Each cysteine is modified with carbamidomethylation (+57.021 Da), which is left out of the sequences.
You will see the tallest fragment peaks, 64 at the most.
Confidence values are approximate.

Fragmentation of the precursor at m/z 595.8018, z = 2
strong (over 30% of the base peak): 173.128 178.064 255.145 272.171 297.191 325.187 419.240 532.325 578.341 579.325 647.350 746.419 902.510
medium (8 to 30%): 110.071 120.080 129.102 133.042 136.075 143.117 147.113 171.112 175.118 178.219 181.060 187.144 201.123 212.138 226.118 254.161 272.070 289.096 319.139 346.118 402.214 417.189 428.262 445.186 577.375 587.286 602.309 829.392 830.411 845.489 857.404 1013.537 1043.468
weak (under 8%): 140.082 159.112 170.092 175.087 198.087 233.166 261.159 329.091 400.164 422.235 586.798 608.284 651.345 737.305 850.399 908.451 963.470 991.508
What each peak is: 175.118 is y1 +R | 419.240 is y3 +PF | 532.325 is y4 +I | 647.350 is y5 +D | 746.419 is y6 +V | 845.489 is y7 +V | 902.510 is y8 +G | 289.096 is b2 +CQ | 346.118 is b3 +G | 445.186 is b4 +V | 402.214 is y3-NH3 | 1013.537 is y9-NH3 | 272.070 is b2-NH3 | 329.091 is b3-NH3 | 133.042 is a1 | 417.189 is a4 | 586.798 is parent-H2O^2 | 587.286 is parent-NH3^2 | 120.080 is immonium F
Call: CQGVVDIPFR
Conf.: 0.98
Modifications: only the fixed ones
Calculated monoisotopic mass: 1189.5914 Da
Precursor error: -2.0 ppm
Intensity explained: 40%
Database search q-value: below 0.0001
Protein match: Exonuclease 3'-5' domain-containing protein 2 (EXD2, Q9NVH0)
Location: 284-293
Taxon: Homo sapiens

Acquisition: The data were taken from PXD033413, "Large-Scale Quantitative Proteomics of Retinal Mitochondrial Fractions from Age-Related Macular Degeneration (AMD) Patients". The biological material was derived from Homo sapiens. Recorded for this sample: material: retinal pigment epithelium, organelle-enriched fraction; clinical group: no AMD (Minnesota Grading System stage 1). The sample was digested using trypsin. Acquisition instrument: Orbitrap Fusion Lumos.